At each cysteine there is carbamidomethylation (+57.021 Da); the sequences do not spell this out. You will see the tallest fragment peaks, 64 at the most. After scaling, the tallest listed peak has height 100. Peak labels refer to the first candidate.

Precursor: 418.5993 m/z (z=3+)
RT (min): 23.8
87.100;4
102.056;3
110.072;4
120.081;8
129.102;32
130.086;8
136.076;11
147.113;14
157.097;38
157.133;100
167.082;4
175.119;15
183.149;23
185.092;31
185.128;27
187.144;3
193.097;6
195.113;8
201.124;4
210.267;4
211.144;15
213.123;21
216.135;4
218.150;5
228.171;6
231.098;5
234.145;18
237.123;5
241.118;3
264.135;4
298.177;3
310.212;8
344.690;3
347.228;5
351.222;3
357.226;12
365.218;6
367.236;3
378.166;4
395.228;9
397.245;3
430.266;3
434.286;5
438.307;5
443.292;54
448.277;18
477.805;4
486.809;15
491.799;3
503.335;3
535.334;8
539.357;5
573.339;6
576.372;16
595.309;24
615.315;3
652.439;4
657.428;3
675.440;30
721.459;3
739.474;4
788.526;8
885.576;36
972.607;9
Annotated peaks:
147.113 → y1 +K
234.145 → y2 +S
347.228 → y3 +I
448.277 → y4 +T
576.372 → y5 +K
675.440 → y6 +V
788.526 → y7 +I
885.576 → y8 +P
443.292 → y8++
972.607 → y9 +S
486.809 → y9++
535.334 → y10++ +P
357.226 → y10+++
185.128 → b2 +AL
129.102 → y1-H2O
130.086 → y1-NH3
216.135 → y2-H2O
430.266 → y4-H2O
657.428 → y6-H2O
434.286 → y8-H2O++
477.805 → y9-H2O++
157.133 → a2
157.097 → int(PS-CO)
167.082 → int(PS-H2O)
183.149 → int(LP-CO)
185.092 → int(PS)
201.124 → int(IS)
211.144 → int(LP)
228.171 → int(VK)
298.177 → int(LPS)
310.212 → int(PIV)
395.228 → int(LPSP)
397.245 → int(SPIV)
438.307 → int(PIVK)
539.357 → int(PIVKT)
652.439 → int(PIVKTI)
Proposed peptides:
- ALPSPIVKTISK (0.99)
Modifications: none
Elemental formula: C58H104N14O16
Precursor mass error: +0.5 ppm
Backbone bonds with an ion: 10 of 11
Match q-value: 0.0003
Precursor neutral mass: 1252.776 Da
Order taken from the database: A1-L2

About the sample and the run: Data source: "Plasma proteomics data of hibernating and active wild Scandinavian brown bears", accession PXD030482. Sample: Ursus arctos arctos. Sample conditions: material: blood plasma (EDTA); extract: 50K MWCO filter permeate. Digest: trypsin. Instrument and fragmentation method: Q Exactive HF, HCD.